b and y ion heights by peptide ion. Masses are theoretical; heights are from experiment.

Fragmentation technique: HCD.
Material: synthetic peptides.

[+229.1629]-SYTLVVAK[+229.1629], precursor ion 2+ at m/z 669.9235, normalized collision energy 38
317.202	61	b1
376.276	64	y1
447.313	91	y2
480.266	37	b2
546.381	73	y3
581.313	79	b3
645.450	50	y4
694.397	100	b4
758.534	25	y5
793.466	96	b5
859.581	26	y6
892.534	41	b6
963.571	18	b7
1022.645	13	y7

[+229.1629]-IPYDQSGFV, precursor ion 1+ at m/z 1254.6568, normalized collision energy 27
343.254	67	b1
440.307	4	b2
537.267	4	y5
603.370	10	b3
652.294	4	y6
718.397	68	b4
846.456	16	b5
912.410	100	y8
933.488	15	b6
990.509	9	b7
1137.578	21	b8

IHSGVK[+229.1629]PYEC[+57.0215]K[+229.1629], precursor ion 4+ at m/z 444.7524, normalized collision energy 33
251.150	41	b2
268.657	11	y2^2
316.866	5	b7^3
338.182	7	b3
376.276	53	y1
395.204	4	b4
414.234	2	b9^3
426.269	100	b6^2
463.236	7	y5^2
474.795	11	b7^2
494.272	7	b5
536.306	68	y2
556.327	13	b8^2
620.848	6	b9^2
665.349	17	y3
828.412	4	y4

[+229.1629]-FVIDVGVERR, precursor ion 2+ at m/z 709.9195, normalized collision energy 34
175.119	100	y1
331.220	12	y2
377.239	46	b1
476.307	29	b2
559.331	26	y4
589.391	13	b3
616.353	4	y5
704.418	72	b4
715.421	21	y6
803.486	9	b5
830.448	4	y7
860.508	26	b6
943.532	7	y8
959.576	11	b7
1042.600	4	y9
1088.619	11	b8

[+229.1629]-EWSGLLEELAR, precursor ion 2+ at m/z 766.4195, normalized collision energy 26
175.119	47	y1
246.156	5	y2
359.213	44	b1
359.240	17	y3
488.283	43	y4
545.292	23	b2
587.317	20	y10^2
617.325	5	y5
632.324	14	b3
689.346	9	b4
730.409	12	y6
802.430	26	b5
843.493	4	y7
900.515	19	y8
915.514	19	b6
987.547	30	y9
1044.556	47	b7
1173.626	100	y10
1286.683	12	b9
1357.720	27	b10

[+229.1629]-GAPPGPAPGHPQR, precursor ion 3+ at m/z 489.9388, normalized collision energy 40
175.119	12	y1
269.148	7	y4^2
287.192	9	b1
297.659	2	y5^2
303.178	2	y2
346.185	11	y6^2
358.229	100	b2
400.230	39	y3
455.282	18	b3
537.289	6	y4
594.311	15	y5
609.356	92	b5
691.363	54	y6
762.401	9	y7
777.446	4	b7
859.453	5	y8
916.475	8	y9
1013.528	3	y10

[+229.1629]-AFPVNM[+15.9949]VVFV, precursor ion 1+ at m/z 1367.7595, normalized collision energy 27
301.207	19	b1
448.276	97	b2
545.328	6	b3
644.397	51	b4
758.440	46	b5
905.475	41	b6
920.491	34	y8
1004.544	74	b7
1067.559	22	y9
1103.612	100	b8
1250.681	53	b9

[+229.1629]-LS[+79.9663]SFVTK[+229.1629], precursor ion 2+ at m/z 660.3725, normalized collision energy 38
343.254	100	b1
376.276	70	y1
477.323	88	y2
510.253	12	b2
576.392	49	y3
597.285	3	b3
723.460	30	y4
744.353	7	b4
810.492	60	y5
843.422	9	b5
977.491	3	y6

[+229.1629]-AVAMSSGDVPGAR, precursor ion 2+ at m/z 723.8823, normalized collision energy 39
175.119	50	y1
246.156	5	y2
301.207	87	b1
303.178	4	y3
400.230	38	y4
400.276	44	b2
471.313	53	b3
499.299	100	y5
602.353	20	b4
614.326	2	y6
689.385	9	b5
758.379	4	y8
776.417	3	b6
833.439	3	b7
845.411	4	y9
948.466	30	b8
976.452	3	y10
1047.489	7	y11
1146.557	4	y12

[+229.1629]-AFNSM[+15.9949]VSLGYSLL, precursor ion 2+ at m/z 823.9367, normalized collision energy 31
132.102	8	y1
245.186	27	y2
301.207	9	b1
332.218	9	y3
562.319	20	b3
649.351	23	b4
796.386	77	b5
895.455	100	b6
982.487	71	b7
1095.571	48	b8
1152.592	80	b9
1315.655	21	b10